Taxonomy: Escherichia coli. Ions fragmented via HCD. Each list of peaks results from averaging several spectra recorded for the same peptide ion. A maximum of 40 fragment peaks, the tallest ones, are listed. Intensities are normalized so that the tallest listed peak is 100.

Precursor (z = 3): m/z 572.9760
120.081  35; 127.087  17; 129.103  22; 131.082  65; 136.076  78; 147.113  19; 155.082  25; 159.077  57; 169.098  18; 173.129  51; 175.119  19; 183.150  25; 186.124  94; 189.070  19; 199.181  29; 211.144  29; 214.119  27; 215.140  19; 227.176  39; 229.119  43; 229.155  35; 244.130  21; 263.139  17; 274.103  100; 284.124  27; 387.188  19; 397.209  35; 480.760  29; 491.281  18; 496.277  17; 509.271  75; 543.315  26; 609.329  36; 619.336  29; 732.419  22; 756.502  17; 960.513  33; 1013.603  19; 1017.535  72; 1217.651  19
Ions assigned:
ion	m/z
b3	274.103
y9++	509.271
y9	1017.535
a2	131.082
b2	159.077
internal DL	229.119
internal LI	227.176
y11++	609.329
y8	960.513
internal LI-CO	199.181
y5	619.336
y8++	480.760
internal GP	155.082
y6	732.419
y1-H2O	129.103
internal GM	189.070
b4	387.188
y11	1217.651
y1	147.113
y4	491.281
internal GP-CO	127.087
Ranked matches:
- SADLISIGPMLQGMRK (99%)
PTMs: none | Monoisotopic mass: 1715.9062 Da | Share of listed intensity explained: 56% | Protein: Phosphate acetyltransferase (pta, P0A9M8) | Location: 670-685 | Protein's organism: Escherichia coli | Residues the ladder does not order: S1-A2, S6-I7, P9-M10, G13-R15